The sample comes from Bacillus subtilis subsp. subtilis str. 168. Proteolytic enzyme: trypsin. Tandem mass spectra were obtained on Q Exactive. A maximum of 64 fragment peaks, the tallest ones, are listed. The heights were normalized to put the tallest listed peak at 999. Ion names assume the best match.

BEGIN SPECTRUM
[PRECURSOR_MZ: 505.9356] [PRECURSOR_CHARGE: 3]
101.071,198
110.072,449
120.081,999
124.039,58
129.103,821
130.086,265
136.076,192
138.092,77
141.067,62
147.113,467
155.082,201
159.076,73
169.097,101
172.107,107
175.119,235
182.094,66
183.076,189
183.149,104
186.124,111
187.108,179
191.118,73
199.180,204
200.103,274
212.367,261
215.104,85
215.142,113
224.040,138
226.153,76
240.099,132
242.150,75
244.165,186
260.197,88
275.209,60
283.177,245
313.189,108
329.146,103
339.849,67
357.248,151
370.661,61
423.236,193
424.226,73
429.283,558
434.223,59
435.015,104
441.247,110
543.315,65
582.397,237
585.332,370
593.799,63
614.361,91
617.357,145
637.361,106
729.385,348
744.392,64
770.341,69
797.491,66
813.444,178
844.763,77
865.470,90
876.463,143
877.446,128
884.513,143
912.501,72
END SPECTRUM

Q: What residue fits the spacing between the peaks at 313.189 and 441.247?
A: Gap: 128.058 | Match: glutamine (Q) | Residue mass: 128.059

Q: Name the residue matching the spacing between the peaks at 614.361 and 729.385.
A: Gap: 115.024 | Match: aspartate (D) | Residue mass: 115.027

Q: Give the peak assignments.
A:
147.113 y1
275.209 y2
429.283 y4
215.142 y4++
543.315 y5
614.361 y6
729.385 y7
876.463 y8
200.103 b2
313.189 b3
441.247 b4
129.103 y1-H2O
130.086 y1-NH3
593.799 y11-NH3++
182.094 b2-H2O
183.076 b2-NH3
423.236 b4-H2O
424.226 b4-NH3
101.071 a1
172.107 a2
155.082 internal PG
186.124 internal GK
242.150 internal LQ
283.177 internal PGK
120.081 imm. F

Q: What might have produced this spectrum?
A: QALQQAFDANPGKK
Confidence: almost certain, 99%

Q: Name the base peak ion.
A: m/z 120.081 is due to imm. F, that is, the immonium ion of phenylalanine.